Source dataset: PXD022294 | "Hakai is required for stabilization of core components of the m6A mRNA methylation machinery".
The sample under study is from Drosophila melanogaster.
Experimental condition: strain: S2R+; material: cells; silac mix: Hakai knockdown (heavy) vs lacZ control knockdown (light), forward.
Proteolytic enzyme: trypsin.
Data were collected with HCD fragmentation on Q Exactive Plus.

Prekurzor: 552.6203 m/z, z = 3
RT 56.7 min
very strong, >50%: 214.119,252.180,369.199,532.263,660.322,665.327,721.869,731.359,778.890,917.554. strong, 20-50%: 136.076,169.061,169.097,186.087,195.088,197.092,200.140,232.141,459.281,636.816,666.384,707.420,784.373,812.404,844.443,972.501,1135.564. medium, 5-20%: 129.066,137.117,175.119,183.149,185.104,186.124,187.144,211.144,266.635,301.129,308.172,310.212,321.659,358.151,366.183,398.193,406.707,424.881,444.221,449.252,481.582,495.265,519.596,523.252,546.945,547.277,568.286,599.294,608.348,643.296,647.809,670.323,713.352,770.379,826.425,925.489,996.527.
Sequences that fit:
  VNIGHYQLAQYHGR | 99%
PTMs: none
Mass error: +3.8 ppm
Order not fixed by the main ion series: none
Peak annotations: 136.076 imm Y, 175.119 y1+, 185.104 y3++, 186.124 a2+, 195.088 int(GH), 197.092 b2-NH3+, 214.119 b2+, 232.141 y2+, 266.635 y4++, 301.129 int(HY), 308.172 int(IGH), 358.151 int(GHY), 366.183 y6++, 369.199 y3+, 398.193 b7-NH3++, 406.707 b7++, 481.582 y12+++, 519.596 y13+++, 532.263 y4+, 546.945 precursor-NH3+++, 547.277 precursor-NH3+++ isotope, 568.286 y9++, 636.816 y10++, 643.296 y5-NH3+, 660.322 y5+, 665.327 y11++, 713.352 y12-NH3++, 721.869 y12++, 731.359 y6+, 770.379 y13-NH3++, 778.890 y13++, 812.404 b7+, 844.443 y7+, 925.489 b8+, 972.501 y8+, 996.527 b9+, 1135.564 y9+